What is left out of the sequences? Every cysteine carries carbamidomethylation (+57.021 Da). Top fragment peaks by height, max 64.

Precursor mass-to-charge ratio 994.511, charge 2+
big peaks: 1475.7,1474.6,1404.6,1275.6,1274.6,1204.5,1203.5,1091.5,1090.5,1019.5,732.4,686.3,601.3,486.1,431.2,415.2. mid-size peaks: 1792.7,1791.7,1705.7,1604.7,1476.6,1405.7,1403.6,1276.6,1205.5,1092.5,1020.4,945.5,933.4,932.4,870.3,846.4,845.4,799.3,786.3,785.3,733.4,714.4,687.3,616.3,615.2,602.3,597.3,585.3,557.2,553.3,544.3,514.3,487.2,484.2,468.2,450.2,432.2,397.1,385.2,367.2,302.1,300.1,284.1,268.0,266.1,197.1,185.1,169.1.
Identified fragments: y3 +FEK[Label:13C(6)15N(2)] = 431.2, y4 +L = 544.3, y5 +G = 601.3, y6 +M = 732.4, y7 +L = 845.4, y8 +S = 932.4, y9 +S = 1019.5, y10 +A = 1090.5, y11 +L = 1203.5, y12 +A = 1274.6, y13 +E = 1403.6, y14 +A = 1474.6, y17 +STE = 1791.7, b2 +VP = 197.1, b4 +ST = 385.2, b5 +E = 514.3, b6 +A = 585.3, b7 +E = 714.4, b8 +A = 785.3, b4-H2O = 367.2, a2 = 169.1, a6 = 557.2, a7 = 686.3, a9 = 870.3, b3-H2O or y2-H2O = 266.1, y2 or b3 = 284.1, y3 13C = 432.2, y6 13C = 733.4, b8 13C = 786.3, y7 13C = 846.4, y8 13C = 933.4, y9 13C = 1020.4, y10 13C = 1091.5, y11 13C = 1204.5, y12 13C = 1275.6, y14 13C = 1475.7, y17 13C = 1792.7
Ranked matches: {"VPSTEAEALASSLMGLFEK[Label:13C(6)15N(2)]": "99%"}
PTMs: a heavy SILAC label on K19
Formula: C81[13C]6H142N18[15N]2O30S
Bonds covered: 14 of 18
Residues whose order the peaks leave open: V1-P2, S3-T4, F17-K19

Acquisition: The sample under study is from Homo sapiens. For these measurements the instrument was Orbitrap Fusion. Low-resolution MS/MS; allow 0.5 m/z on fragment masses.